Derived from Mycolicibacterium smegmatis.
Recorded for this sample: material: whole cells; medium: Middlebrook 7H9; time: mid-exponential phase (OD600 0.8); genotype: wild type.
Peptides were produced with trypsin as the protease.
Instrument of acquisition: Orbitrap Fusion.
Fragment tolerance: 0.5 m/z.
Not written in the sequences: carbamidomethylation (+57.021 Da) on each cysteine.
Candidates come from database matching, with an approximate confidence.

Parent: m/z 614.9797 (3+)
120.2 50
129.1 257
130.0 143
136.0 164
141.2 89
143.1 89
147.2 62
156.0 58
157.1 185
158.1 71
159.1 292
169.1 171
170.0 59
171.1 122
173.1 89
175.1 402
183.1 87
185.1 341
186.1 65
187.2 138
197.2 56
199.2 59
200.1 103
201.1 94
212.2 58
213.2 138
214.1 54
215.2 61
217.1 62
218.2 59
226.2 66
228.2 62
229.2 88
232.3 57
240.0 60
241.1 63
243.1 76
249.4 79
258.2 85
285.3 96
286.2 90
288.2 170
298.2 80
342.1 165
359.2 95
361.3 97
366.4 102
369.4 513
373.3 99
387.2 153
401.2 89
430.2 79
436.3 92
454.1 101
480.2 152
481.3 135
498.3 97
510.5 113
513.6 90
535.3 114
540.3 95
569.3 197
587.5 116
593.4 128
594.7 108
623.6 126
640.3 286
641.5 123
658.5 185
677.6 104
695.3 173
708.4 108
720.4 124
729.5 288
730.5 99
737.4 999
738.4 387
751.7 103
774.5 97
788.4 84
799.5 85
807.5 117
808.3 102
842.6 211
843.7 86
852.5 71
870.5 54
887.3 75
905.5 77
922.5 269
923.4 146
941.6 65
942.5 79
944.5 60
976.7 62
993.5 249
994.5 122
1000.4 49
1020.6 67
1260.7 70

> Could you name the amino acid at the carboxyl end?
That is arginine (R).

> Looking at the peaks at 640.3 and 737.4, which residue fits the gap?
Peak-to-peak difference 97.1; matches proline (P), residue mass 97.1.

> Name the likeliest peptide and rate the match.
NLDHIDVDAIPAAHWR
Estimated probability: 0.99

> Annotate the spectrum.
175.1 y1
361.3 y2
498.3 y3
569.3 y4
285.3 y4^2
640.3 y5
737.4 y6
369.4 y6^2
228.2 b2
480.2 b4
708.4 b6
807.5 b7
922.5 b8
993.5 b9
720.4 y6-NH3
905.5 b8-NH3
200.1 a2
593.4 b5 or b11-H2O^2
159.1 immonium W
641.5 y5+i
738.4 y6+i
923.4 b8+i
994.5 b9+i

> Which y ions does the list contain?
y1, y2, y3, y4, y5 and y6.

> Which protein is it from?
Trk system potassium uptake protein TrkA (MSMEG_2769, A0QW13), residues 32 to 47.

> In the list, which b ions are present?
b2, b4, b6, b7, b8 and b9.

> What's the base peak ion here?
mz=737.4; ion=y6; description=the last 6 residues (PAAHWR), charge 1+